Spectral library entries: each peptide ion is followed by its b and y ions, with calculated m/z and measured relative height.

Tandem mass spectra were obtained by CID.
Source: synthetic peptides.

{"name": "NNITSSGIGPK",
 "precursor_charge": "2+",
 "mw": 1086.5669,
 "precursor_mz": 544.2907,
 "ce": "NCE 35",
 "mz_values": [229.093, 244.166, 301.187, 342.177, 443.225, 471.293, 487.269, 558.325, 617.289, 645.357, 746.404, 787.394, 844.416, 859.488],
 "intensity_values": [220, 30, 100, 390, 80, 50, 20, 80, 10, 240, 1000, 40, 20, 280],
 "ann": ["b2", "y2", "y3", "b3", "b4", "y5", "y10^2", "y6", "b6", "y7", "y8", "b8", "b9", "y9"]}

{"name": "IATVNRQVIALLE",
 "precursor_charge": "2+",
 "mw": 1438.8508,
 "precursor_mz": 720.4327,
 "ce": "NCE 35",
 "mz_values": [261.145, 374.229, 445.266, 498.303, 533.822, 558.350, 590.364, 628.372, 646.906, 655.389, 657.418, 663.891, 783.447, 785.477, 882.516, 995.600, 1055.621, 1066.637, 1179.721],
 "intensity_values": [70, 40, 70, 20, 410, 50, 1000, 20, 660, 40, 20, 20, 20, 10, 100, 220, 10, 160, 210],
 "ann": ["y2", "y3", "y4", "b9^2", "b10^2", "y5", "b11^2", "y11^2", "b12^2", "b6", "y6", "y12^2", "b7", "y7", "b8", "b9", "y9", "b10", "b11"]}

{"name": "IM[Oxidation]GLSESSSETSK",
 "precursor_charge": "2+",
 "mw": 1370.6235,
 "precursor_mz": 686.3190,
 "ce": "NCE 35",
 "mz_values": [234.145, 261.127, 318.148, 319.653, 335.193, 431.232, 464.235, 471.207, 518.264, 527.749, 551.267, 629.777, 638.299, 647.307, 725.331, 734.339, 821.371, 854.374, 908.403, 941.406, 1037.446, 1054.490, 1111.511, 1138.493, 1225.525, 1258.547],
 "intensity_values": [20, 170, 180, 20, 60, 170, 40, 10, 30, 60, 90, 250, 160, 60, 300, 30, 10, 250, 10, 900, 40, 90, 1000, 20, 30, 30],
 "ann": ["y2", "b2", "b3", "y6^2", "y3", "b4", "y4", "y9^2", "b5", "y10^2", "y5", "y12^2", "y6", "b6", "y7", "b7", "b8", "y8", "b9", "y9", "b10", "y10", "y11", "b11", "b12", "y12"]}

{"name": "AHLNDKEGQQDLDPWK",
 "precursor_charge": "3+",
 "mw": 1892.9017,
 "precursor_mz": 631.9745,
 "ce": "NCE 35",
 "mz_values": [209.103, 322.187, 333.192, 430.245, 497.241, 545.272, 551.257, 561.270, 608.286, 618.784, 658.356, 672.333, 675.326, 679.352, 729.847, 732.839, 773.383, 786.868, 808.395, 843.410, 865.416, 874.405, 901.441, 993.475, 1029.500],
 "intensity_values": [90, 60, 20, 570, 20, 30, 30, 20, 150, 100, 60, 30, 30, 20, 20, 1000, 40, 230, 10, 620, 20, 60, 20, 20, 20],
 "ann": ["b2", "b3", "y2", "y3", "b9^2", "y4", "b5", "b10^2", "y10^2", "b11^2", "y5", "y11^2", "b12^2", "b6", "y12^2", "b13^2", "y6", "y13^2", "b7", "y14^2", "b8", "b15^2", "y7", "b9", "y8"]}

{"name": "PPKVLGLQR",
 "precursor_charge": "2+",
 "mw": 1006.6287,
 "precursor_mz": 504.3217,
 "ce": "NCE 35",
 "mz_values": [175.119, 195.113, 303.178, 323.208, 407.269, 416.262, 417.266, 422.276, 455.795, 473.283, 535.360, 586.367, 592.382, 685.436, 705.466, 813.531, 833.524, 910.583],
 "intensity_values": [40, 30, 20, 70, 200, 30, 20, 40, 1000, 280, 60, 370, 20, 410, 20, 170, 50, 170],
 "ann": ["y1", "b2", "y2", "b3", "y7^2", "y3", "b8^2", "b4", "y8^2", "y4", "b5", "y5", "b6", "y6", "b7", "y7", "b8", "y8"]}

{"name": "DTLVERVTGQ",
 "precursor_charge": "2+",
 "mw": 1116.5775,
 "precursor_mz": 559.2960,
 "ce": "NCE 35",
 "mz_values": [204.098, 217.082, 305.146, 330.166, 357.693, 394.717, 404.214, 429.234, 451.259, 457.751, 486.261, 501.783, 689.358, 714.378, 788.426, 813.446, 901.510, 914.494, 971.516],
 "intensity_values": [330, 40, 210, 200, 10, 30, 90, 350, 180, 20, 60, 40, 780, 110, 440, 430, 100, 1000, 190],
 "ann": ["y2", "b2", "y3", "b3", "b6^2", "y7^2", "y4", "b4", "y8^2", "b8^2", "b9^2", "y9^2", "y6", "b6", "y7", "b7", "y8", "b8", "b9"]}